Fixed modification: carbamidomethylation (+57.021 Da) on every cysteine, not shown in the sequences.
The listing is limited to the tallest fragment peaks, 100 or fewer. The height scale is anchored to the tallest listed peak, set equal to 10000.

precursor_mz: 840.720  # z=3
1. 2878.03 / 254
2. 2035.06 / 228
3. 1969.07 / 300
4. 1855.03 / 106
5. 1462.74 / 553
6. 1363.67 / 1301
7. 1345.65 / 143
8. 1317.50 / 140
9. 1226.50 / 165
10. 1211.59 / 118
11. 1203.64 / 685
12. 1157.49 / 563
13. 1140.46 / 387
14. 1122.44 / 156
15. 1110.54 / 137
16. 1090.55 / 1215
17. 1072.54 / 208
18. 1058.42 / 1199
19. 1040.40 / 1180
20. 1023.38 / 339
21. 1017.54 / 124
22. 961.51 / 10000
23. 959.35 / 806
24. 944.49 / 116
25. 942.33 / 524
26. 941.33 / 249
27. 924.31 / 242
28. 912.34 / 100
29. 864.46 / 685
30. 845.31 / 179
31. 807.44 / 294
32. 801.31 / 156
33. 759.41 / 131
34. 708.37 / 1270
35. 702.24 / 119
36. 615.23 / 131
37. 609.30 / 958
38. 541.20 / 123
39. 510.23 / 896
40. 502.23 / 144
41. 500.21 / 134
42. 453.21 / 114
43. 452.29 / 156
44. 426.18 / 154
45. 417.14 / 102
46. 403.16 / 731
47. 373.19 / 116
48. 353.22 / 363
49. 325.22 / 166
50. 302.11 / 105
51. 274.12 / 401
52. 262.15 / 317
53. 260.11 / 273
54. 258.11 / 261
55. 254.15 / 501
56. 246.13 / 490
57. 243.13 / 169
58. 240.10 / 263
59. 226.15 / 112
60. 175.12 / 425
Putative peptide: EQWDDGNNVVCLEPGVVVGYDR, probability 0.99
Mods: only the fixed ones; Formula: C108H162N30O38S; Backbone bonds with an ion: 15 of 21; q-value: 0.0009; Precursor neutral mass: 2519.138 Da
Assigned peaks:
y1	175.12
b2-H2O	240.10
LE internal	243.13
CL-CO internal	246.13
PGV internal	254.15
b2	258.11
VC internal	260.11
CL internal	274.12
WD internal	302.11
PGVV internal	353.22
VCL internal	373.19
CLE internal	403.16
WDD internal	417.14
b3-H2O	426.18
PGVVV internal	452.29
y3	453.21
VCLE internal	502.23
y4	510.23
b4-H2O	541.20
y5	609.30
y6	708.37
y7	807.44
b7	845.31
y8	864.46
b8-H2O	941.33
b8-NH3	942.33
y9-NH3	944.49
b8	959.35
y9	961.51
b9-H2O	1040.40
b9	1058.42
y10-H2O	1072.54
y10	1090.55
b10-NH3	1140.46
b10	1157.49
y11	1203.64
y12-H2O	1345.65
y12	1363.67
y13	1462.74

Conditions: The sample is from Pseudomonas aeruginosa BWHPSA046. Sample details: strain: PAO1; material: total cell lysate; extract: streptavidin enrichment of desthiobiotin-clicked proteins. Proteins were digested with trypsin. Note that the instrument was Q Exactive Plus. Fragment m/z values are singly charged equivalents where a charge could be assigned, and as recorded otherwise.